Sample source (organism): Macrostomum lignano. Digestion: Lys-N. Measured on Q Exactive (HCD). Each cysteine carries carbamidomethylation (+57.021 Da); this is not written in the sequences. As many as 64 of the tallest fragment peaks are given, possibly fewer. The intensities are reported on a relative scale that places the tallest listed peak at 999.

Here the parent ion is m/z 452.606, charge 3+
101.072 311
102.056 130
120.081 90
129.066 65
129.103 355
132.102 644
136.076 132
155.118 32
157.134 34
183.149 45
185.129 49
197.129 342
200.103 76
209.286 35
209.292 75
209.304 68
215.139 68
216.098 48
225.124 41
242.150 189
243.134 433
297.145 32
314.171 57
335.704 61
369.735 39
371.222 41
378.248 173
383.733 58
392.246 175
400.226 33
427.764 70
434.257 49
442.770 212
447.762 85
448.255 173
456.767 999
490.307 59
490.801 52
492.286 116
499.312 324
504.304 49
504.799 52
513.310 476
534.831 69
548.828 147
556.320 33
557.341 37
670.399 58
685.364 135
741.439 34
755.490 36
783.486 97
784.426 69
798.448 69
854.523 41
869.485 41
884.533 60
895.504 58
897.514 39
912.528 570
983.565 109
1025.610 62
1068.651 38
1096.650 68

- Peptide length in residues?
  The peptide is 12 residues long.

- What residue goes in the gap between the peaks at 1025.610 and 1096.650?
  Here the gap is 71.040, a match for alanine (A) with its residue mass of 71.037.

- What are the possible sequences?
  KVARSQLEIAQL 99%

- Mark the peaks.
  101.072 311 imm Q
102.056 130 imm E
120.081 90 ?
129.066 65 ?
129.103 355 ?
132.102 644 y1
136.076 132 ?
155.118 32 ?
157.134 34 int. IA-CO
183.149 45 ?
185.129 49 int. IA
197.129 342 ?
200.103 76 int. AQ
209.286 35 ?
209.292 75 ?
209.304 68 ?
215.139 68 ?
216.098 48 int. SQ
225.124 41 ?
242.150 189 y2-H2O
243.134 433 y2-NH3
297.145 32 ?
314.171 57 y3-NH3
335.704 61 b6²⁺
369.735 39 ?
371.222 41 ?
378.248 173 ?
383.733 58 b7-NH3²⁺
392.246 175 b7²⁺
400.226 33 ?
427.764 70 ?
434.257 49 ?
442.770 212 ?
447.762 85 b8-H2O²⁺
448.255 173 b8-NH3²⁺
456.767 999 b8²⁺
490.307 59 ?
490.801 52 ?
492.286 116 ?
499.312 324 ?
504.304 49 b9-H2O²⁺
504.799 52 b9-NH3²⁺
513.310 476 b9²⁺
534.831 69 ?
548.828 147 b10²⁺
556.320 33 ?
557.341 37 ?
670.399 58 b6
685.364 135 ?
741.439 34 ?
755.490 36 a7
783.486 97 b7
784.426 69 ?
798.448 69 ?
854.523 41 ?
869.485 41 ?
884.533 60 a8
895.504 58 b8-NH3
897.514 39 ?
912.528 570 b8
983.565 109 ?
1025.610 62 b9
1068.651 38 a10
1096.650 68 b10

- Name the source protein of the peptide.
  Paramyosin (A0A1I8JI03), residues 1583 to 1594 (not unique: other genes encoding it, 3).